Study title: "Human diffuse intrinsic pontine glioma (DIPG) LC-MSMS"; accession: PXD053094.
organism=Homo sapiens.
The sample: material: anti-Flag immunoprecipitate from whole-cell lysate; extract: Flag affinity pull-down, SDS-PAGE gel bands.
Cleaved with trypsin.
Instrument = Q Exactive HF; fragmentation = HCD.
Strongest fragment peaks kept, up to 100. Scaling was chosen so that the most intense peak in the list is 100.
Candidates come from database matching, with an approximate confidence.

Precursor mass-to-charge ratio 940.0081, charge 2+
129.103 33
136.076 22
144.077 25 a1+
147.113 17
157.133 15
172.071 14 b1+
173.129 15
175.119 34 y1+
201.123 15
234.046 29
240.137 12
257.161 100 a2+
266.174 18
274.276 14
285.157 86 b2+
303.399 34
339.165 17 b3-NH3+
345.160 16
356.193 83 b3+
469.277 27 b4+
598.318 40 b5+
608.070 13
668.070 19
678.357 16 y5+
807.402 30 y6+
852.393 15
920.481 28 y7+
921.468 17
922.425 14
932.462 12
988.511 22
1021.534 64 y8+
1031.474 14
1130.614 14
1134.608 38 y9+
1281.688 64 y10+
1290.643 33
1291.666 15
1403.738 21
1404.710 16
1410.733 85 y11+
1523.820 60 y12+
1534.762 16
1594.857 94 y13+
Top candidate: (+57.02)-NIAIEFLTLENEIFR [0.85]
Modified residues: carbamidomethylation on the N-terminus | Precursor mass error: +6.9 ppm | Intensity explained: 65% | Bond coverage: 11 of 14 | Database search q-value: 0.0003 | Neutral mass: 1878.002 Da